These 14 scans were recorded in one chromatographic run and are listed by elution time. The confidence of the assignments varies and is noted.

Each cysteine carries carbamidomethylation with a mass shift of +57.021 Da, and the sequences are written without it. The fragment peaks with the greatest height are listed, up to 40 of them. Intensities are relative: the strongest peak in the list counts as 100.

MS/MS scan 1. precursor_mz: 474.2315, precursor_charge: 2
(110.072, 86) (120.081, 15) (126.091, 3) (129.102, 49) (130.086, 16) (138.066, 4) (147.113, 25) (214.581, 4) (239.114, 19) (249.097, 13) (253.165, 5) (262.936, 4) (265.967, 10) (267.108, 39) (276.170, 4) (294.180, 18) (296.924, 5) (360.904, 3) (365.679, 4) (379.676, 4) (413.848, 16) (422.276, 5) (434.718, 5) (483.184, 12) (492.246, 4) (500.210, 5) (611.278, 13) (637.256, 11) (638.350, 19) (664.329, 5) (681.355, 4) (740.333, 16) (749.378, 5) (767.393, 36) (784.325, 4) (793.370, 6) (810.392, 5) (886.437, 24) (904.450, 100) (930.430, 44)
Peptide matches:
#1 HESEK[Acetyl]FK selected as M+1: 0.40
#2 [Acetyl]-HESEKFK selected as M+1: 0.20
Peak labels under the best match:
H immonium: 110.072
F immonium: 120.081
K(ac)-NH3 immonium: 126.091
y1-H2O: 129.102
y1-NH3: 130.086
y1: 147.113
a2: 239.114
b2-H2O: 249.097
b2: 267.108
y2-H2O: 276.170
y2: 294.180
b4: 483.184

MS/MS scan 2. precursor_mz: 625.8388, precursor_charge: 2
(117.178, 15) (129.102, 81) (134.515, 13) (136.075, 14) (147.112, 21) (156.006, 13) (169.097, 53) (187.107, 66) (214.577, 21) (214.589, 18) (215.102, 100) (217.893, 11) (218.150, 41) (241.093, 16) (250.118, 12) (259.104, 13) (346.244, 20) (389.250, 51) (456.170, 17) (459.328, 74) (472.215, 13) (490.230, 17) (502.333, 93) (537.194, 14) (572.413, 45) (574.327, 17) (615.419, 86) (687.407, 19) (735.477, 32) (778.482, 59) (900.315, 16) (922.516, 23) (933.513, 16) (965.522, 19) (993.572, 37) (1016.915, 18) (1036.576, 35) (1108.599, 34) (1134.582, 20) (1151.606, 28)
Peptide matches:
#1 VDSGNYILK[Carbamyl]AK: 0.90
PTMs: carbamylation on K9
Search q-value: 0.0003
Peak labels:
y1-H2O: 129.102
Y immonium: 136.075
y1: 147.112
a2: 187.107
b2: 215.102
y2: 218.150
int. SGN-H2O: 241.093
int. SGN: 259.104
y3: 389.250
b5-NH3: 456.170
y4: 502.333
y5: 615.419
y6: 778.482
y9: 1036.576
y10-NH3: 1134.582
y10: 1151.606

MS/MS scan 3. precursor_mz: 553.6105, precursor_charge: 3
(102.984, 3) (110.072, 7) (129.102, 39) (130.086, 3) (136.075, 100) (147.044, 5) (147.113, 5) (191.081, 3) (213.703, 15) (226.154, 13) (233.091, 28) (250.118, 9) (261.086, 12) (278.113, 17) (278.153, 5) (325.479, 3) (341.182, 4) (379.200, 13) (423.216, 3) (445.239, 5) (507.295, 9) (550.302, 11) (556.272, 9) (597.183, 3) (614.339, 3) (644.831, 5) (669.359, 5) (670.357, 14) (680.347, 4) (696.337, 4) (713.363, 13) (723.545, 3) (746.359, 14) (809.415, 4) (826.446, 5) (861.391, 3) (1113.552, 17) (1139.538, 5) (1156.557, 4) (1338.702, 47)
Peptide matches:
#1 YNPKDSQLYK[Carbamyl]TMK: 0.85
PTMs: carbamylation on K10
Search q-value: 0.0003
Peak labels:
y1-H2O: 129.102
y1-NH3: 130.086
Y immonium: 136.075
y1: 147.113
int. PK: 226.154
a2: 250.118
b2-NH3: 261.086
b2: 278.113
y2: 278.153
int. PKD: 341.182
y3: 379.200
y4: 550.302
int. PKDSQ: 556.272
int. PKDSQL: 669.359
y5-NH3: 696.337
y5: 713.363
y6-NH3: 809.415
y6: 826.446
y9-NH3: 1139.538
y9: 1156.557

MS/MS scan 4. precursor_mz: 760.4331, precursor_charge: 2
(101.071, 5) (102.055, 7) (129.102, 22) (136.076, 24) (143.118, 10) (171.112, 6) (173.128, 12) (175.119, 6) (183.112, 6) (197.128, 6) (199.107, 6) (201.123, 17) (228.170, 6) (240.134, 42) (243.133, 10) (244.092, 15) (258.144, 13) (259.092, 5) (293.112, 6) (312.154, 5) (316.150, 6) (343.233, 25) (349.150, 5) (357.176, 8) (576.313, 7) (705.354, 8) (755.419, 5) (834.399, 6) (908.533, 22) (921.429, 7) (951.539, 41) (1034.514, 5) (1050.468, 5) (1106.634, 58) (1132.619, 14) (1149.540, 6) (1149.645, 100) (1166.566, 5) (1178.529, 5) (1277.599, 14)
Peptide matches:
#1 VTGIPTPVVK[Carbamyl]FYR: 0.90
PTMs: carbamylation on K10
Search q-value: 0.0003
Peak labels:
Y immonium: 136.076
int. GI-CO: 143.118
int. GI: 171.112
a2: 173.128
y1: 175.119
b2-H2O: 183.112
int. PV: 197.128
int. PT: 199.107
b2: 201.123
b3-H2O: 240.134
b3: 258.144
y5: 755.419
y7: 951.539
y9-NH3: 1132.619
y9: 1149.645

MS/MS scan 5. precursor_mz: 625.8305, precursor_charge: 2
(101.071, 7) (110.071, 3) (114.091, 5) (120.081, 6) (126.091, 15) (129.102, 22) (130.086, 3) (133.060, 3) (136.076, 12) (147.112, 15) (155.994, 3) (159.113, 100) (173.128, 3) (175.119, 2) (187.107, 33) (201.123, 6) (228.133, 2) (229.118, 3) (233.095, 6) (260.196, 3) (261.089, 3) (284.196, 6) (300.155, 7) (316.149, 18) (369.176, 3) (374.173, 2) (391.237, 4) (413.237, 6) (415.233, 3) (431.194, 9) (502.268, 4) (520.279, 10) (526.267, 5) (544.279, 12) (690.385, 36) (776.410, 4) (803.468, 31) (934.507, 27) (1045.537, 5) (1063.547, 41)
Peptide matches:
#1 SVEMLK[Acetyl]EMIK selected as M+1: 0.99
PTMs: acetylation on K6
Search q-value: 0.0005
Peak labels:
K(ac)-NH3 immonium: 126.091
y1-H2O: 129.102
y1-NH3: 130.086
y1: 147.112
a2: 159.113
b2: 187.107
int. VE-CO: 201.123
int. VE: 229.118
int. EM-CO: 233.095
y2: 260.196
int. EM: 261.089
int. LK[Acetyl]: 284.196
int. K[Acetyl]E: 300.155
b3: 316.149
int. EML: 374.173
y3: 391.237
int. LK[Acetyl]E: 413.237
int. K[Acetyl]EM: 431.194
y4-H2O: 502.268
y4: 520.279
int. EMLK[Acetyl]: 544.279
y5: 690.385
y6: 803.468
y7: 934.507
y8-H2O: 1045.537
y8: 1063.547

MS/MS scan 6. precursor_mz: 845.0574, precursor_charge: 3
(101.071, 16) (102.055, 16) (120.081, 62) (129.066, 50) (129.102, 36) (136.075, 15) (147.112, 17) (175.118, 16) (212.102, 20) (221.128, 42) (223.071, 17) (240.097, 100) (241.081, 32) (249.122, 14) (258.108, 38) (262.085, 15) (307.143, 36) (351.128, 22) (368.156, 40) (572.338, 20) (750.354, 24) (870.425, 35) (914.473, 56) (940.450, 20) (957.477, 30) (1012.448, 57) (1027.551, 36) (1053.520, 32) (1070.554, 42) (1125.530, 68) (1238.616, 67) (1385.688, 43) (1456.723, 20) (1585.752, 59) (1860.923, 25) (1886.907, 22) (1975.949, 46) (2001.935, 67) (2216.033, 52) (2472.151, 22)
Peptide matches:
#1 EQQEDFK[Acetyl]EAFLLFDRTGECK selected as M+1: 0.99
PTMs: acetylation on K7
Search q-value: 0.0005
Peak labels:
Q immonium: 101.071
a1: 102.055
F immonium: 120.081
y1-H2O: 129.102
y1: 147.112
b2-H2O: 240.097
b2-NH3: 241.081
b2: 258.108
y2: 307.143
b3-H2O: 368.156
y6: 750.354
y8: 1012.448
y9: 1125.530
y10: 1238.616
y11: 1385.688
y12: 1456.723
y13: 1585.752

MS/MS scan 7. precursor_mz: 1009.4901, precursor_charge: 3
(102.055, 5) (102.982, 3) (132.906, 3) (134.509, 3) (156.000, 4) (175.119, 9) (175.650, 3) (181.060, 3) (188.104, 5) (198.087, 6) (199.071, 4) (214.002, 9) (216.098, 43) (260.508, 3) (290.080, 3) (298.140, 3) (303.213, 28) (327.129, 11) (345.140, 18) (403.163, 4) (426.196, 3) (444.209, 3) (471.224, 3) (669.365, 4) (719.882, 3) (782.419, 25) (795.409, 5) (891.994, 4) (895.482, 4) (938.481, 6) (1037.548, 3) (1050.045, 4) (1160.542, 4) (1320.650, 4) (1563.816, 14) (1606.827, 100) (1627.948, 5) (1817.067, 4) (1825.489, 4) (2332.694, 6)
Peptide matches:
#1 NTEVSLECELSGTPPFEVVWYK[Carbamyl]DKR: 0.30
Peak labels:
E immonium: 102.055
y1: 175.119
a2: 188.104
b2-H2O: 198.087
b2-NH3: 199.071
b2: 216.098
int. EC: 290.080
y2: 303.213
b3-H2O: 327.129
b3: 345.140
int. LEC: 403.163
b4-H2O: 426.196
b4: 444.209
int. PPFE: 471.224
y12-NH3++: 795.409
y6: 938.481
y7: 1037.548
y12: 1606.827

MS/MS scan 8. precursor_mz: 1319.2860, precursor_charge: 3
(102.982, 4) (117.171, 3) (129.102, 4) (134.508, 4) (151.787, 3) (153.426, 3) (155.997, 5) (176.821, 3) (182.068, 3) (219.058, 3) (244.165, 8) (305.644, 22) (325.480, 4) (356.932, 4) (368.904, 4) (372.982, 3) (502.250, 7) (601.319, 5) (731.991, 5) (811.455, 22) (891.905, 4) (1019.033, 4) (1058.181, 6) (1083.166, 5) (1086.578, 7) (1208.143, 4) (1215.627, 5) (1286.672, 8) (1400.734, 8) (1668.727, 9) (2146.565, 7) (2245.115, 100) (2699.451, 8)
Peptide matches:
#1 KYEATLEK[Acetyl]CCAEANPPACYGTVLAEFQPLVEEPK selected as M+1: 0.35
#2 K[Acetyl]YEATLEKCCAEANPPACYGTVLAEFQPLVEEPK selected as M+1: 0.15
#3 KYEATLEK[Acetyl]CCAEAN[Deamidated]PPACYGTVLAEFQPLVEEPK: 0.05
Peak labels under the best match:
y1-H2O: 129.102
y2: 244.165
y4: 502.250
y5: 601.319
y7: 811.455
y9: 1086.578
y10: 1215.627
y11: 1286.672
y20: 2245.115

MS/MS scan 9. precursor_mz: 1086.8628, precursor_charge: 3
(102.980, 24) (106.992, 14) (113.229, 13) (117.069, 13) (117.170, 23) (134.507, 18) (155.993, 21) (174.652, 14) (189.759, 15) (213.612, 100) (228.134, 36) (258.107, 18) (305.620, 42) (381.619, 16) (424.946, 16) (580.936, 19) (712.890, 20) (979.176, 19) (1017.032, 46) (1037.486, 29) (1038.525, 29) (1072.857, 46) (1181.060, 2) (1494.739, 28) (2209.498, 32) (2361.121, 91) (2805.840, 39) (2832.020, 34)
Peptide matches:
#1 VQEQELK[Acetyl]YEFEQGLSEKLSEQELEFR selected as M+1: 0.60
Peak labels:
b2: 228.134
y8: 1037.486
y19++: 1181.060
y12: 1494.739
y19: 2361.121

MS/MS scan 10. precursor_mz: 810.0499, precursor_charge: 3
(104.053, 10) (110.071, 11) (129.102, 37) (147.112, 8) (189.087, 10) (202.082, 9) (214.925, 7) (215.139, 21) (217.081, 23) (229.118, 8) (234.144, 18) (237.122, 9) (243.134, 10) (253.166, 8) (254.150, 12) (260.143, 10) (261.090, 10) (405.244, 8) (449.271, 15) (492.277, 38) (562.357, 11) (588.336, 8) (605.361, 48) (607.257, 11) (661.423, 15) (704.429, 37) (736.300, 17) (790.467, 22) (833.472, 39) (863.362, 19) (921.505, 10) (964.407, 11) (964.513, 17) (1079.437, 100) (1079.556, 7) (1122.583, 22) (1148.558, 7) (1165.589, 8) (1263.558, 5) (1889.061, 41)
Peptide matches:
#1 SEMKMEIDDLASNMEVISK[Carbamyl]SK: 0.90
PTMs: carbamylation on K19
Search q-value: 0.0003
Peak labels:
M immonium: 104.053
y1-H2O: 129.102
y1: 147.112
a2: 189.087
int. SN: 202.082
int. EI-CO: 215.139
b2: 217.081
int. ID: 229.118
y2: 234.144
int. EI: 243.134
int. MK: 260.143
int. EM: 261.090
y3: 405.244
y4: 492.277
y5-NH3: 588.336
y5: 605.361
b5: 607.257
y6: 704.429
b6: 736.300
y7: 833.472
b8: 964.407
y8: 964.513
b9: 1079.437
y10-NH3: 1148.558
y10: 1165.589
b11: 1263.558

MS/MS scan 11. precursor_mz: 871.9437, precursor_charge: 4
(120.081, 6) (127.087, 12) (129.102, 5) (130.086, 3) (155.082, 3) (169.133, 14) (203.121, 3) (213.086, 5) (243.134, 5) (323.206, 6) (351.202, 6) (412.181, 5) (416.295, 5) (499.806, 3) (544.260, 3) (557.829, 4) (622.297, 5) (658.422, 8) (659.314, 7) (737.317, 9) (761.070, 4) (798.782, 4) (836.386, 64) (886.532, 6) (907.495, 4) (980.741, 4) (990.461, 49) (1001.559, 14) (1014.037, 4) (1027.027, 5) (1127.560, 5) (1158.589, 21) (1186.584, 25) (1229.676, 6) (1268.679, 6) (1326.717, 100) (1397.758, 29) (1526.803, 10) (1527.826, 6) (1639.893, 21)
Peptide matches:
#1 AGVGEHADVPGPVMVEEK[Acetyl]LEAPDIDLDLELRK selected as M+1: 0.99
PTMs: acetylation on K18
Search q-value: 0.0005
Peak labels:
int. PG-CO: 127.087
y1-H2O: 129.102
y1-NH3: 130.086
int. PG: 155.082
int. PD: 213.086
int. LE: 243.134
int. VPGP: 351.202
y3: 416.295
b12++: 544.260
y9++: 557.829
b7: 622.297
y5: 658.422
b14++: 659.314
b8: 737.317
b9: 836.386
y7: 886.532
b11: 990.461
y8: 1001.559
a13: 1158.589
b13: 1186.584
y10: 1229.676
y11: 1326.717
y12: 1397.758
y13: 1526.803
y14: 1639.893

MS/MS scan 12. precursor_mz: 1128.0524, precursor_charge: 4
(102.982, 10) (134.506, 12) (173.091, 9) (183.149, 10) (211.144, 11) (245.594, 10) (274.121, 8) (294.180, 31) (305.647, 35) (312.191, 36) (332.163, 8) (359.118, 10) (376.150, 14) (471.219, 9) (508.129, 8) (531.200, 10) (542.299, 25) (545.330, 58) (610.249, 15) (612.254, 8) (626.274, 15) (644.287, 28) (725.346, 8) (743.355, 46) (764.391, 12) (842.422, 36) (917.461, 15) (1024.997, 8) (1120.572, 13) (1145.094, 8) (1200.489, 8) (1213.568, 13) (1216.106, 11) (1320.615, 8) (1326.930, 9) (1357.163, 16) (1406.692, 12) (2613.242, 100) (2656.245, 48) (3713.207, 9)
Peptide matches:
#1 TADQDLVVDAGQPLTMVVPYDAYPKAEAEWFK[Acetyl]ENEPLSTK selected as M+1: 0.30
#2 TADQDLVVDAGQPLTMVVPYDAYPK[Acetyl]AEAEWFKENEPLSTK selected as M+1: 0.30
Peak labels under the best match:
b2: 173.091
int. PLT-H2O: 294.180
int. PLT: 312.191
int. TMV: 332.163
int. DQD: 359.118
int. PYD: 376.150
b5: 531.200
int. PLTMV: 542.299
y5: 545.330
int. PYDAY: 610.249
b6-H2O: 626.274
b6: 644.287
b7-H2O: 725.346
b7: 743.355
b8: 842.422
y8: 917.461
b12: 1213.568

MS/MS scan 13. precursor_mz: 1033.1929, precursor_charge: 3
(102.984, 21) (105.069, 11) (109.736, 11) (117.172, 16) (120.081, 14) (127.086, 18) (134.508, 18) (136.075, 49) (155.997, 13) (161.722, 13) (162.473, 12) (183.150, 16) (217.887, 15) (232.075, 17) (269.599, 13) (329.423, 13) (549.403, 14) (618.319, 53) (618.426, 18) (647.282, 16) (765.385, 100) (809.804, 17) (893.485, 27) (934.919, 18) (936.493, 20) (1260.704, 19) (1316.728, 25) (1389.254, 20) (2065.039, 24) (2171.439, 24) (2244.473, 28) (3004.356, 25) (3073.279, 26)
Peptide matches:
#1 ACASTGVIMSVNN[Deamidated]SLYLGPILK[Acetyl]FGSAQQK: 0.25
#2 ACASTGVIMSVN[Deamidated]NSLYLGPILK[Acetyl]FGSAQQK: 0.25
#3 ACASTGVIMSVNNSLYLGPILK[Acetyl]FGSAQQK selected as M+1: 0.10
Peak labels under the best match:
F immonium: 120.081
Y immonium: 136.075
b2: 232.075
y6: 618.319
b7: 647.282
y7: 765.385
y26-H2O++: 1389.254

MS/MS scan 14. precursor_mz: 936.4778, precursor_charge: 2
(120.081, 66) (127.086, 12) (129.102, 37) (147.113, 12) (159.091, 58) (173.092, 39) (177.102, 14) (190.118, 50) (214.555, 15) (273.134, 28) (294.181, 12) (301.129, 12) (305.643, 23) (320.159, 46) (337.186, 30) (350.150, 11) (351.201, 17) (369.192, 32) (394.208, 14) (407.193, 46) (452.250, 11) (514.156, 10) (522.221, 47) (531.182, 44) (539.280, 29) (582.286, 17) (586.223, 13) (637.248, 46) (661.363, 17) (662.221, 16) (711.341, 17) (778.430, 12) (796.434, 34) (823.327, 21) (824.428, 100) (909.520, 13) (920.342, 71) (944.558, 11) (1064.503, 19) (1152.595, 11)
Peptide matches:
#1 ISWYK[Acetyl]EEQLLSTGFK selected as M+1: 0.75
#2 ISWYK[Acetyl]EEQ[Deamidated]LLSTGFK: 0.15
Peak labels under the best match:
F immonium: 120.081
y1-H2O: 129.102
y1: 147.113
W immonium: 159.091
y2: 294.181
y3: 351.201
b3-H2O: 369.192
y4: 452.250
y5: 539.280

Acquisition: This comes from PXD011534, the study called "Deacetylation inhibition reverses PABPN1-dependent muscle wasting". Material from Mus musculus was analysed. Muscle protein reduced (DTT), alkylated (IAA), trypsin-digested; acetyl-lysine peptides enriched with PTMScan immunoaffinity beads, C18 cleanup; one-hour gradient on Q Exactive HF, technical duplicates. Digested with trypsin.